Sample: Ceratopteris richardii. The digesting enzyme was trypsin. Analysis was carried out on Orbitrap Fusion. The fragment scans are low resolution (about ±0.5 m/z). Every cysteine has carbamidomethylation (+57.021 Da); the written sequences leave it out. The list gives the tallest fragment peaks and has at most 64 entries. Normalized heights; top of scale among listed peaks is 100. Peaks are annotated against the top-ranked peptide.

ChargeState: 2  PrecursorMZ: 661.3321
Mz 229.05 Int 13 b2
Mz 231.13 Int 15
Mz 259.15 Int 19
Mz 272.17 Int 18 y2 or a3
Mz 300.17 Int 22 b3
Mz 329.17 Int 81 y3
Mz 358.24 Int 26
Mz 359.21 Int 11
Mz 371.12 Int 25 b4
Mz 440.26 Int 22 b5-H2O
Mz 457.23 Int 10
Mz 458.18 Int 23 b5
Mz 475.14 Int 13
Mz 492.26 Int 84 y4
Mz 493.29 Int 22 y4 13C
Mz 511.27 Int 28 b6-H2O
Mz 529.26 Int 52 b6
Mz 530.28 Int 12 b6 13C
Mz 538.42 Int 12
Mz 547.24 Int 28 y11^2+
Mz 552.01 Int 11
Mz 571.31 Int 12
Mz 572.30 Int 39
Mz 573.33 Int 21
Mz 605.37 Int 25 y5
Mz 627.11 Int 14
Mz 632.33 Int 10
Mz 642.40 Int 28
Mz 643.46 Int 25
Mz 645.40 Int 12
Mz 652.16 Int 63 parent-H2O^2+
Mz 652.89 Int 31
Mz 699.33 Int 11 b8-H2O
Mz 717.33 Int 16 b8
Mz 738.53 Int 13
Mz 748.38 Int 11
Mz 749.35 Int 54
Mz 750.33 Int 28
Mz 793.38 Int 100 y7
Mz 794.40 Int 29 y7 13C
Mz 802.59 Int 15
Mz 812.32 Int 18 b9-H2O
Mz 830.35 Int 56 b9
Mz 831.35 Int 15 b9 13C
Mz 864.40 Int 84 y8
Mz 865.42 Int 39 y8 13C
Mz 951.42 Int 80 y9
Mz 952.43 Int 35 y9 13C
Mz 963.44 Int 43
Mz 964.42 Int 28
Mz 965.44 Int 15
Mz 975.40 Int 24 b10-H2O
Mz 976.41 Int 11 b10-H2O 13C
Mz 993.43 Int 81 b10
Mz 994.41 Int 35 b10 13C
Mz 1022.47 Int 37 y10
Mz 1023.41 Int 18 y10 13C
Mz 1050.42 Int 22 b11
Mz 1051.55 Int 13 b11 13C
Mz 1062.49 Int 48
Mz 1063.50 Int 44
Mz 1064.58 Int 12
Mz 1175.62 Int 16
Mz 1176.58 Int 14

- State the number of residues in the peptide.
  Residue count: 13.

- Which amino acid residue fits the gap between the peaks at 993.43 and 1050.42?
  For a gap of 56.99, the match is glycine (G), with residue mass 57.02.

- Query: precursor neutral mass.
  1320.650 Da, i.e. (m/z − 1.00728) × 2.

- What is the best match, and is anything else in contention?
  #1 DLAASAMGIYGPR (very strong, 99%)

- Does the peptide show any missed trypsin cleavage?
  Zero missed sites.

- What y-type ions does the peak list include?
  y3, y4, y5, y7, y8, y9, y10 and y11.

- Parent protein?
  Sedoheptulose-1,7-bisphosphatase, chloroplastic (KP509_06G067900, A0A8T2ULA7), residues 208 to 220.

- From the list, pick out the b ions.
  b2, b3, b4, b5, b6, b8, b9, b10 and b11.